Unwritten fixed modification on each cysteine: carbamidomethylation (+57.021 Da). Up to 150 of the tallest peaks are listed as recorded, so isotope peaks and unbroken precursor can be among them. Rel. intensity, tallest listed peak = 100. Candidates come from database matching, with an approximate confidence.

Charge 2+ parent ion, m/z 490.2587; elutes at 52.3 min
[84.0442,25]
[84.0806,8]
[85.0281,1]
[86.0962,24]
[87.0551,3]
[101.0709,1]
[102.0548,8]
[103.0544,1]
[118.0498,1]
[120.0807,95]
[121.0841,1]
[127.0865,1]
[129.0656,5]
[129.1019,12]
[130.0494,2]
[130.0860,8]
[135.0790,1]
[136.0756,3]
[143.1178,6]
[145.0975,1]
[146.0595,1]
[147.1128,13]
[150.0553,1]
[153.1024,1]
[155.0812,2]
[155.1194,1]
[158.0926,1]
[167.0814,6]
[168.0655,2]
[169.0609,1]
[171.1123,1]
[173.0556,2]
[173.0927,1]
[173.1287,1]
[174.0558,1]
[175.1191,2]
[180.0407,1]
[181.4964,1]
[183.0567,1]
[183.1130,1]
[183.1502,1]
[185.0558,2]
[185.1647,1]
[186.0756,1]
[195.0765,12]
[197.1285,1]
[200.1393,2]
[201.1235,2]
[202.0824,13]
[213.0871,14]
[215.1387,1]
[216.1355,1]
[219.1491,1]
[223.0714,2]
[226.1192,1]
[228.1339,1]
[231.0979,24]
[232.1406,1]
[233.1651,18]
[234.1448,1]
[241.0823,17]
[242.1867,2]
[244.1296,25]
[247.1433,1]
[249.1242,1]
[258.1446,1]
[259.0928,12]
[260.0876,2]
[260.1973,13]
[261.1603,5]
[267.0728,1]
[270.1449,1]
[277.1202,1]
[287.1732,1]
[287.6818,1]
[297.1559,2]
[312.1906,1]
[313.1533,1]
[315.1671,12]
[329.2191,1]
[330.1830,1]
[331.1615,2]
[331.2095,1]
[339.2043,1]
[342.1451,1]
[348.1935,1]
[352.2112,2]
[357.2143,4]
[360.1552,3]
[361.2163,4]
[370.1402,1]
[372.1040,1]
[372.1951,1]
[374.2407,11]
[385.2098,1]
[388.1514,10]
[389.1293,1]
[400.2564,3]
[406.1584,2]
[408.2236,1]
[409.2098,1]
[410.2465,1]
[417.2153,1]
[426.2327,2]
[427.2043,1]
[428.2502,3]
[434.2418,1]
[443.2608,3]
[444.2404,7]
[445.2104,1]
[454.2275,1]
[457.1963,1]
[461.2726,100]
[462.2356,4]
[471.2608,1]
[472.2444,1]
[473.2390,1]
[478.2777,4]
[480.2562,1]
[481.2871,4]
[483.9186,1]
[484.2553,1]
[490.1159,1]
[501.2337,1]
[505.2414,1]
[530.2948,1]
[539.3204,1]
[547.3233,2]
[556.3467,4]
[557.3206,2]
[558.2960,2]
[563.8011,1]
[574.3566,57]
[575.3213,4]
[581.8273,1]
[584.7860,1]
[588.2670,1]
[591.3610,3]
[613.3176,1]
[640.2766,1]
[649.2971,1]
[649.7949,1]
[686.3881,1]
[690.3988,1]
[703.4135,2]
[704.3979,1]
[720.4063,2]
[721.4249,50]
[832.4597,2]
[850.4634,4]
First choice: EEFLSNLK
Confidence in the match: very high, 99%
Mods: none; Calculated monoisotopic mass: 978.5022 Da; Precursor error: +0.6 ppm; Bond coverage: 7 of 7; Organism: Pisum sativum; Measured neutral mass: 978.503 Da; Stretches of unproven order: none
Peaks accounted for: y1 = 147.1128, y2 = 260.1973, y3 = 374.2407, y4 = 461.2726, y5 = 574.3566, y5++ = 287.6818, y6 = 721.4249, y6++ = 361.2163, y7 = 850.4634, b2 = 259.0928, b3 = 406.1584, y1-H2O = 129.1019, y1-NH3 = 130.0860, y2-H2O = 242.1867, y3-NH3 = 357.2143, y4-H2O = 443.2608, y5-H2O = 556.3467, y6-H2O = 703.4135, y6-NH3 = 704.3979, y6-H2O++ = 352.2112, y7-H2O = 832.4597, b2-H2O = 241.0823, b3-H2O = 388.1514, b4-H2O = 501.2337, b5-H2O = 588.2670, a1 = 102.0548, a2 = 231.0979, internal LS-CO = 173.1287, internal LS-H2O = 183.1130, internal NL-CO = 200.1393, internal LS = 201.1235, internal SN = 202.0824, internal NL = 228.1339, internal FL-CO = 233.1651, internal EF-CO = 249.1242, internal FL = 261.1603, internal EF = 277.1202, internal LSN-H2O = 297.1559, internal LSN = 315.1671, internal FLS-H2O = 330.1830, internal FLS = 348.1935, internal LSNL = 428.2502, internal FLSN = 462.2356, imm(E-H2O) = 84.0442, imm(K-NH3) = 84.0806, imm(L/I) = 86.0962, imm(N) = 87.0551, imm(F) = 120.0807, imm(F) M+1 = 121.0841

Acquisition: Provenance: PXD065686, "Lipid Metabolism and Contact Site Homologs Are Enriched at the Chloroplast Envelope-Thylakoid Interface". This one is from Lathyrus oleraceus. Experimental condition: material: chloroplast membrane fraction; extract: sucrose gradient membrane fraction, in-gel tryptic digest. The proteins had been digested by trypsin. Data were collected on Orbitrap Eclipse.